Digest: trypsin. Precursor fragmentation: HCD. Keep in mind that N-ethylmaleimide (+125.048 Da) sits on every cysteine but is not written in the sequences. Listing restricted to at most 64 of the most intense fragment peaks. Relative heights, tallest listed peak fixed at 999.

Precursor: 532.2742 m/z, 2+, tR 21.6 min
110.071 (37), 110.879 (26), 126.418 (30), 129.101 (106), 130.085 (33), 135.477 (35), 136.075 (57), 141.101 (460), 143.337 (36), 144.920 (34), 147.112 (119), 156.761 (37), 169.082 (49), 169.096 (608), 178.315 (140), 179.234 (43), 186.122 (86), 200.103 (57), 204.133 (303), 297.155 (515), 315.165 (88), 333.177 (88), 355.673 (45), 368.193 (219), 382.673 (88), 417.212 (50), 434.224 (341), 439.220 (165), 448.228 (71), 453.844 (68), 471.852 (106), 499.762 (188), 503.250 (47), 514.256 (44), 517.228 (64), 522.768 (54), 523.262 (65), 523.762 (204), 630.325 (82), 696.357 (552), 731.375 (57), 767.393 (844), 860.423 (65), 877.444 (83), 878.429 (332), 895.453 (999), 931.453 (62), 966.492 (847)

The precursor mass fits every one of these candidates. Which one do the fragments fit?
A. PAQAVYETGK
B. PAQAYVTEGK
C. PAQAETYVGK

B
Matched b and y ions by option: 13 for A, 15 for B and 11 for C.

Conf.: firm
Peak labels: 129.101: y1-18, 130.085: y1-17, 136.075: immonium Y, 141.101: a2, 147.112: y1, 169.096: b2, 186.122: y2-18, 200.103: internal AQ, 204.133: y2, 297.155: b3, 315.165: y3-18, 333.177: y3, 368.193: b4, 434.224: y4, 439.220: y8-18^2+, 448.228: y8^2+, 523.262: precursor-18^2+, 523.762: precursor-17^2+, 630.325: b6, 696.357: y6, 731.375: b7, 767.393: y7, 860.423: b8, 877.444: y8-18, 878.429: y8-17, 895.453: y8, 966.492: y9